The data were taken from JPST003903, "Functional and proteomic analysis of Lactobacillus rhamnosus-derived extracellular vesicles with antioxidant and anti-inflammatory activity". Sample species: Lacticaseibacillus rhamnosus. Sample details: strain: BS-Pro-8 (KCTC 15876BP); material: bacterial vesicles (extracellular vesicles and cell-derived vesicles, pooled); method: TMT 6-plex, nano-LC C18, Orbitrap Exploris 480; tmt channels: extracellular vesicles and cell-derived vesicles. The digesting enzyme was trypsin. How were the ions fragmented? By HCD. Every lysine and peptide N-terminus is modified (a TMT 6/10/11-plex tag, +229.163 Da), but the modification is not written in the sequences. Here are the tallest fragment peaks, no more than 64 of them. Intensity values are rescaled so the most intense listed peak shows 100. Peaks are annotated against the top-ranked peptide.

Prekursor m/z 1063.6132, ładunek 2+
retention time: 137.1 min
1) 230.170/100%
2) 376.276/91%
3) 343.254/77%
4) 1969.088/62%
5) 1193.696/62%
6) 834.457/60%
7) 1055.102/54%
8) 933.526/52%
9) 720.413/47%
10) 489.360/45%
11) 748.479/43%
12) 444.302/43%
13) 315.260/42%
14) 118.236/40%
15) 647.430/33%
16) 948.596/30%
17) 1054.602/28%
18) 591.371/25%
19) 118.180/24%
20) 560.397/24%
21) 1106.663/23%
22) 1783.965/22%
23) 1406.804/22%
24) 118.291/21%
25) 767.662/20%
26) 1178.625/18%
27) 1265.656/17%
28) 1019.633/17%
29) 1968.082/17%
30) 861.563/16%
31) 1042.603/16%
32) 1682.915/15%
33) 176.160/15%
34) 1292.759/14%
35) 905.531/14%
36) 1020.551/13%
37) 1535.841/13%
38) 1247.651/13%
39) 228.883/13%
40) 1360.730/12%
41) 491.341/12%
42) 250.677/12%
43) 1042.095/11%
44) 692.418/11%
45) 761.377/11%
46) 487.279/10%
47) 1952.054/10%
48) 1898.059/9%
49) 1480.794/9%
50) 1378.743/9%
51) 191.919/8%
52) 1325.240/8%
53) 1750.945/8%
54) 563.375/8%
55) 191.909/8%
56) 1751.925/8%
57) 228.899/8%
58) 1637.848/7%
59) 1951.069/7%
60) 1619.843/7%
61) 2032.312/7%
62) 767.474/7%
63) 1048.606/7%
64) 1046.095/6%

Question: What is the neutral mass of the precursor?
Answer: A neutral mass of 2125.212 Da follows from (m/z − 1.00728) × 2.

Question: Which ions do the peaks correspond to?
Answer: 376.276: y1+ +K; 489.360: y2+ +L; 560.397: y3+ +A; 647.430: y4+ +S; 748.479: y5+ +T; 861.563: y6+ +I; 948.596: y7+ +S; 1019.633: y8+ +A; 1106.663: y9+ +S; 1193.696: y10+ +S; 1292.759: y11+ +V; 1406.804: y12+ +N; 1535.841: y13+ +E; 1682.915: y14+ +F; 1783.965: y15+ +T; 343.254: b1+ +I; 444.302: b2+ +T; 591.371: b3+ +F; 720.413: b4+ +E; 834.457: b5+ +N; 933.526: b6+ +V; 1020.551: b7+ +S; 1178.625: b9+ +SA; 1265.656: b10+ +S; 1378.743: b11+ +I; 1637.848: b14+ +TSA; 1750.945: b15+ +L; 1247.651: b10-H2O+; 1360.730: b11-H2O+; 1619.843: b14-H2O+; 315.260: a1+; 563.375: a3+; 692.418: a4+; 905.531: a6+; 1054.602: precursor-H2O++; 1055.102: precursor-NH3++; 230.170: cleaved tag

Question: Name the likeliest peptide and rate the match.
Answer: ITFENVSSASITSALK
How sure: very strong

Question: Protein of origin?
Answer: Oligopeptide ABC transporter substrate-binding protein (BWR10_07800, A0AAX0K2J9), residues 273 to 288; it is shared, with other genes numbering 2.